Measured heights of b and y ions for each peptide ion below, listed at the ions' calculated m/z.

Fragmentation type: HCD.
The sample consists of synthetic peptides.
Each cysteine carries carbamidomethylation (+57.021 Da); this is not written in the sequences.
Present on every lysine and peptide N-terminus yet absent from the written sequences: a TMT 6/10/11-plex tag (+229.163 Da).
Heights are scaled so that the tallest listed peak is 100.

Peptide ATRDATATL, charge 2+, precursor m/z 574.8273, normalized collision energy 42
mz=132.102, int=30, ann=y1; mz=233.150, int=67, ann=y2; mz=301.207, int=51, ann=b1; mz=337.195, int=100, ann=b4++; mz=372.714, int=12, ann=b5++; mz=402.255, int=14, ann=b2; mz=423.238, int=39, ann=b6++; mz=458.756, int=39, ann=b7++; mz=509.280, int=35, ann=b8++; mz=673.383, int=9, ann=b4;
mz=747.400, int=5, ann=y7; mz=845.468, int=13, ann=b6; mz=848.447, int=9, ann=y8; mz=916.505, int=10, ann=b7

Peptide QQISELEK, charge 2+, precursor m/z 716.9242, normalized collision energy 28
mz=358.229, int=100, ann=b1; mz=376.276, int=92, ann=y1; mz=486.287, int=71, ann=b2; mz=505.318, int=30, ann=y2; mz=599.371, int=56, ann=b3; mz=618.402, int=40, ann=y3; mz=686.403, int=15, ann=b4; mz=747.445, int=13, ann=y4; mz=815.446, int=26, ann=b5; mz=834.477, int=46, ann=y5;
mz=928.530, int=11, ann=b6; mz=947.561, int=18, ann=y6; mz=1057.573, int=24, ann=b7; mz=1075.620, int=28, ann=y7

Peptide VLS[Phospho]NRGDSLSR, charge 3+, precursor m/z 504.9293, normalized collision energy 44
mz=175.119, int=92, ann=y1; mz=262.151, int=24, ann=y2; mz=329.239, int=59, ann=b1; mz=375.235, int=15, ann=y3; mz=395.712, int=5, ann=y7++; mz=442.323, int=18, ann=b2; mz=452.733, int=11, ann=y8++; mz=462.267, int=100, ann=y4; mz=577.294, int=20, ann=y5; mz=634.315, int=47, ann=y6

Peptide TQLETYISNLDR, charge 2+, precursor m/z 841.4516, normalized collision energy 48
mz=175.119, int=100, ann=y1; mz=290.146, int=9, ann=y2; mz=331.218, int=39, ann=b1; mz=403.230, int=6, ann=y3; mz=459.276, int=50, ann=b2; mz=517.273, int=5, ann=y4; mz=572.361, int=25, ann=b3; mz=604.305, int=8, ann=y5; mz=701.403, int=39, ann=b4; mz=717.389, int=2, ann=y6;
mz=802.451, int=29, ann=b5; mz=880.452, int=3, ann=y7; mz=965.514, int=7, ann=b6; mz=981.500, int=5, ann=y8

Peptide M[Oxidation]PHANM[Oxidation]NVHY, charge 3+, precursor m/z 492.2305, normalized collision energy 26
mz=182.081, int=9, ann=y1; mz=306.162, int=26, ann=b3++; mz=319.140, int=33, ann=y2; mz=341.681, int=9, ann=b4++; mz=377.206, int=3, ann=b1; mz=397.169, int=3, ann=y6++; mz=398.702, int=9, ann=b5++; mz=418.208, int=2, ann=y3; mz=432.687, int=6, ann=y7++; mz=472.220, int=13, ann=b6++;
mz=529.241, int=56, ann=b7++; mz=532.251, int=3, ann=y4; mz=578.776, int=100, ann=b8++; mz=611.317, int=10, ann=b3; mz=647.305, int=11, ann=b9++; mz=679.287, int=5, ann=y5; mz=682.354, int=3, ann=b4; mz=793.330, int=17, ann=y6; mz=864.367, int=22, ann=y7